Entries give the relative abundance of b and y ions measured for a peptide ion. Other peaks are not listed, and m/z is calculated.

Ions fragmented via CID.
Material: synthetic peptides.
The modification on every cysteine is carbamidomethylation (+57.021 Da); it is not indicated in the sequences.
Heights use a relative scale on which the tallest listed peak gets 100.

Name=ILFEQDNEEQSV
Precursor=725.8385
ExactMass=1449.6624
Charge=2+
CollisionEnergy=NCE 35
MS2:
205.118 / 7 [y2]
227.175 / 14 [b2]
333.177 / 14 [y3]
374.244 / 27 [b3]
462.219 / 11 [y4]
503.286 / 28 [b4]
591.262 / 46 [y5]
631.345 / 52 [b5]
705.305 / 14 [y6]
746.372 / 19 [b6]
820.332 / 39 [y7]
860.415 / 22 [b7]
948.391 / 27 [y8]
989.457 / 38 [b8]
1077.433 / 25 [y9]
1118.500 / 43 [b9]
1224.501 / 4 [y10]
1246.559 / 100 [b10]
1333.591 / 3 [b11]

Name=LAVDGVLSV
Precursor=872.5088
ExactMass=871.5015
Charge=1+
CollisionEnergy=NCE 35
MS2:
284.197 / 2 [b3]
318.202 / 4 [y3]
399.224 / 3 [b4]
417.271 / 2 [y4]
456.245 / 40 [b5]
474.292 / 5 [y5]
555.314 / 51 [b6]
589.319 / 52 [y6]
668.398 / 100 [b7]
688.388 / 93 [y7]
755.430 / 62 [b8]
759.425 / 4 [y8]

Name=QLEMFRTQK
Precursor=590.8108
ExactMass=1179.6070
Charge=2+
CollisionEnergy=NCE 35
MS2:
242.150 / 19 [b2]
275.171 / 5 [y2]
340.198 / 2 [y5++]
371.193 / 18 [b3]
376.219 / 23 [y3]
403.205 / 14 [b6++]
405.718 / 8 [y6++]
453.729 / 2 [b7++]
470.239 / 21 [y7++]
502.233 / 4 [b4]
517.758 / 77 [b8++]
526.781 / 28 [y8++]
532.320 / 30 [y4]
649.301 / 4 [b5]
679.389 / 47 [y5]
805.403 / 12 [b6]
810.429 / 55 [y6]
906.450 / 10 [b7]
939.472 / 100 [y7]
1034.509 / 24 [b8]
1052.556 / 12 [y8]

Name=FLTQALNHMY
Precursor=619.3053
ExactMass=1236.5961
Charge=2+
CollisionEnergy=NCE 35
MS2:
182.081 / 10 [y1]
261.160 / 29 [b2]
313.122 / 10 [y2]
339.157 / 1 [y5++]
362.207 / 16 [b3]
438.705 / 5 [y7++]
450.181 / 24 [y3]
463.248 / 54 [b8++]
489.229 / 41 [y8++]
490.266 / 11 [b4]
528.768 / 56 [b9++]
545.771 / 7 [y9++]
561.303 / 22 [b5]
564.224 / 52 [y4]
674.387 / 18 [b6]
677.308 / 51 [y5]
748.345 / 52 [y6]
788.430 / 6 [b7]
876.403 / 28 [y7]
925.489 / 42 [b8]
977.451 / 100 [y8]
1056.530 / 40 [b9]
1090.535 / 2 [y9]

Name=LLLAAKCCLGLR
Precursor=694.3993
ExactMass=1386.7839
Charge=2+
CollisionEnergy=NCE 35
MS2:
227.175 / 16 [b2]
288.203 / 3 [y2]
340.259 / 17 [b3]
345.224 / 17 [y3]
385.733 / 3 [b7++]
389.689 / 4 [y6++]
411.297 / 11 [b4]
453.736 / 4 [y7++]
458.309 / 12 [y4]
465.749 / 2 [b8++]
482.334 / 16 [b5]
489.255 / 19 [y8++]
522.291 / 5 [b9++]
524.773 / 27 [y9++]
581.315 / 85 [y10++]
610.429 / 8 [b6]
618.339 / 30 [y5]
637.857 / 31 [y11++]
770.459 / 6 [b7]
778.370 / 100 [y6]
906.465 / 72 [y7]
930.490 / 9 [b8]
977.502 / 58 [y8]
1043.574 / 9 [b9]
1048.539 / 45 [y9]
1100.595 / 3 [b10]
1161.623 / 17 [y10]
1213.680 / 7 [b11]
1274.707 / 1 [y11]

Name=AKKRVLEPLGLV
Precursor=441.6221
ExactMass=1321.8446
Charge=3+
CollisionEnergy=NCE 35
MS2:
164.621 / 1 [b3++]
200.139 / 1 [b2]
231.170 / 8 [y2]
288.192 / 1 [y3]
292.206 / 1 [b5++]
328.234 / 24 [b3]
348.748 / 1 [b6++]
401.276 / 1 [y4]
413.269 / 7 [b7++]
461.795 / 1 [b8++]
484.335 / 1 [b4]
498.316 / 1 [y9++]
498.329 / 1 [y5]
518.337 / 5 [b9++]
546.848 / 18 [b10++]
562.364 / 4 [y10++]
583.404 / 1 [b5]
603.390 / 100 [b11++]
626.411 / 1 [y11++]
627.371 / 1 [y6]
696.488 / 1 [b6]
740.455 / 1 [y7]
825.531 / 1 [b7]
995.625 / 1 [y9]
1251.815 / 1 [y11]

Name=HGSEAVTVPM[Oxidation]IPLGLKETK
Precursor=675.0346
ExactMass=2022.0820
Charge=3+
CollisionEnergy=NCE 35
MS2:
195.088 / 1 [b2]
241.603 / 1 [b5++]
248.160 / 5 [y2]
253.153 / 1 [y4++]
282.120 / 1 [b3]
338.205 / 2 [y6++]
341.661 / 4 [b7++]
377.203 / 2 [y3]
391.196 / 2 [b8++]
411.162 / 3 [b4]
443.274 / 16 [y8++]
482.199 / 6 [b5]
499.816 / 3 [y9++]
505.298 / 4 [y4]
513.240 / 4 [b10++]
573.334 / 5 [y10++]
581.268 / 14 [b6]
618.308 / 10 [b12++]
618.382 / 10 [y5]
621.860 / 100 [y11++]
671.394 / 1 [y12++]
682.315 / 11 [b7]
703.361 / 7 [b14++]
721.918 / 5 [y13++]
759.903 / 2 [b15++]
771.452 / 8 [y14++]
781.384 / 53 [b8]
788.488 / 5 [y7]
806.971 / 9 [y15++]
823.950 / 4 [b16++]
871.492 / 8 [y16++]
878.437 / 4 [b9]
885.540 / 48 [y8]
888.472 / 32 [b17++]
915.008 / 12 [y17++]
938.995 / 16 [b18++]
943.519 / 12 [y18++]
998.624 / 5 [y9]
1025.472 / 10 [b10]
1138.556 / 7 [b11]
1145.660 / 3 [y10]
1235.609 / 1 [b12]
1242.713 / 18 [y11]
1348.693 / 1 [b13]

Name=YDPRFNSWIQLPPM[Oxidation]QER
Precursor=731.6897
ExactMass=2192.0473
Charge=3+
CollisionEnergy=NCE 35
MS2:
279.098 / 1 [b2]
290.131 / 1 [y4++]
304.162 / 1 [y2]
338.658 / 1 [y5++]
340.164 / 1 [b5++]
376.150 / 1 [b3]
387.184 / 21 [y6++]
397.185 / 1 [b6++]
432.220 / 1 [y3]
443.726 / 3 [y7++]
507.755 / 3 [y8++]
532.251 / 1 [b4]
533.741 / 2 [b8++]
564.298 / 3 [y9++]
579.255 / 2 [y4]
590.283 / 8 [b9++]
654.312 / 25 [b10++]
657.337 / 3 [y10++]
676.308 / 5 [y5]
679.320 / 3 [b5]
700.853 / 3 [y11++]
710.854 / 100 [b11++]
759.380 / 16 [b12++]
773.361 / 81 [y6]
793.363 / 1 [b6]
831.409 / 1 [y13++]
880.395 / 1 [b7]
881.424 / 3 [b14++]
886.445 / 9 [y7]
909.459 / 2 [y14++]
945.454 / 1 [b15++]
957.986 / 3 [y15++]
1009.975 / 2 [b16++]
1014.504 / 8 [y8]
1015.499 / 4 [y16++]
1066.474 / 4 [b8]
1127.588 / 1 [y9]
1179.558 / 2 [b9]
1307.617 / 3 [b10]
1313.667 / 1 [y10]
1420.701 / 6 [b11]

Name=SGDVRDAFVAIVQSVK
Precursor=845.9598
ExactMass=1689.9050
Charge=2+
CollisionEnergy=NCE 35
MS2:
246.181 / 1 [y2]
260.088 / 1 [b3]
333.213 / 2 [y3]
359.156 / 1 [b4]
422.269 / 1 [y8++]
424.698 / 1 [b8++]
461.272 / 2 [y4]
474.233 / 1 [b9++]
495.803 / 1 [y9++]
509.751 / 5 [b10++]
515.257 / 1 [b5]
531.321 / 1 [y10++]
560.340 / 5 [y5]
566.293 / 3 [b11++]
615.828 / 2 [b12++]
630.284 / 2 [b6]
666.885 / 2 [y12++]
673.424 / 3 [y6]
679.857 / 1 [b13++]
701.321 / 1 [b7]
716.420 / 100 [y13++]
723.373 / 1 [b14++]
744.461 / 4 [y7]
772.907 / 1 [b15++]
773.933 / 2 [y14++]
802.444 / 1 [y15++]
848.390 / 1 [b8]
947.458 / 6 [b9]
990.598 / 2 [y9]
1018.495 / 11 [b10]
1061.635 / 3 [y10]
1131.579 / 14 [b11]
1176.662 / 2 [y11]
1230.648 / 10 [b12]
1332.763 / 1 [y12]
1358.706 / 4 [b13]
1431.832 / 1 [y13]
1445.738 / 2 [b14]
1544.807 / 3 [b15]
1546.859 / 1 [y14]

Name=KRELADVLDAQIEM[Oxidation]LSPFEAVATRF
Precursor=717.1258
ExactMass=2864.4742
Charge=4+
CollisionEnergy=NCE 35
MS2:
238.470 / 1 [b6+++]
264.169 / 1 [b4++]
271.492 / 1 [b7+++]
285.203 / 1 [b2]
297.174 / 2 [y5++]
322.187 / 11 [y2]
332.692 / 2 [y6++]
357.201 / 1 [b6++]
371.208 / 1 [b10+++]
397.214 / 2 [y7++]
406.735 / 2 [b7++]
414.246 / 1 [b3]
423.235 / 25 [y3]
451.589 / 1 [b12+++]
463.277 / 3 [b8++]
494.272 / 64 [y4]
494.603 / 64 [b13+++]
519.274 / 24 [y9++]
520.790 / 7 [b9++]
527.330 / 1 [b4]
543.615 / 15 [b14+++]
556.309 / 4 [b10++]
562.790 / 3 [y10++]
581.310 / 14 [b15+++]
593.341 / 27 [y5]
598.367 / 2 [b5]
610.321 / 92 [b16+++]
619.332 / 5 [y11++]
620.338 / 12 [b11++]
664.378 / 15 [y6]
676.880 / 11 [b12++]
691.694 / 5 [b18+++]
692.850 / 5 [y12++]
734.709 / 29 [b19+++]
741.402 / 7 [b13++]
757.371 / 2 [y13++]
758.388 / 100 [b20+++]
791.410 / 1 [b21+++]
793.420 / 12 [y7]
812.462 / 3 [b7]
814.919 / 31 [b14++]
815.089 / 31 [b22+++]
848.772 / 39 [b23+++]
871.461 / 24 [b15++]
877.943 / 1 [y15++]
913.461 / 3 [y16++]
914.977 / 91 [b16++]
925.547 / 3 [b8]
940.489 / 1 [y8]
963.504 / 2 [b17++]
970.975 / 2 [y17++]
1027.517 / 1 [y18++]
1037.038 / 3 [b18++]
1037.542 / 29 [y9]
1040.573 / 2 [b9]
1101.559 / 20 [b19++]
1111.611 / 1 [b10]
1124.573 / 2 [y10]
1134.564 / 1 [y20++]
1137.078 / 51 [b20++]
1186.612 / 5 [b21++]
1222.130 / 1 [b22++]
1226.625 / 1 [y22++]
1237.658 / 1 [y11]
1239.669 / 1 [b11]
1272.654 / 1 [b23++]
1352.753 / 1 [b12]
1369.197 / 1 [y24++]
1384.693 / 1 [y12]

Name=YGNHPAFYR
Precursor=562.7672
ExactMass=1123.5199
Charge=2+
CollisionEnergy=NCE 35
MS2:
175.119 / 2 [y1]
221.092 / 1 [b2]
236.601 / 1 [b4++]
285.127 / 1 [b5++]
320.646 / 1 [b6++]
327.174 / 3 [y5++]
335.135 / 1 [b3]
338.182 / 3 [y2]
395.703 / 14 [y6++]
452.725 / 8 [y7++]
472.194 / 27 [b4]
475.711 / 1 [b8++]
481.236 / 9 [y8++]
485.251 / 6 [y3]
556.288 / 6 [y4]
569.247 / 1 [b5]
640.284 / 3 [b6]
653.341 / 100 [y5]
787.352 / 3 [b7]
790.399 / 10 [y6]
904.442 / 1 [y7]
950.416 / 3 [b8]
961.464 / 1 [y8]

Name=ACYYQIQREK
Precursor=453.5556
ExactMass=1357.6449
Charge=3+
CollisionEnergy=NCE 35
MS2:
147.113 / 3 [y1]
232.075 / 73 [b2]
276.155 / 2 [y2]
280.661 / 1 [y4++]
337.203 / 5 [y5++]
395.138 / 11 [b3]
401.233 / 22 [y6++]
432.257 / 10 [y3]
482.764 / 74 [y7++]
542.256 / 4 [b8++]
558.202 / 4 [b4]
560.315 / 8 [y4]
606.777 / 3 [b9++]
644.311 / 100 [y9++]
673.399 / 11 [y5]
686.260 / 5 [b5]
799.344 / 1 [b6]
801.458 / 2 [y6]
927.403 / 1 [b7]
964.521 / 1 [y7]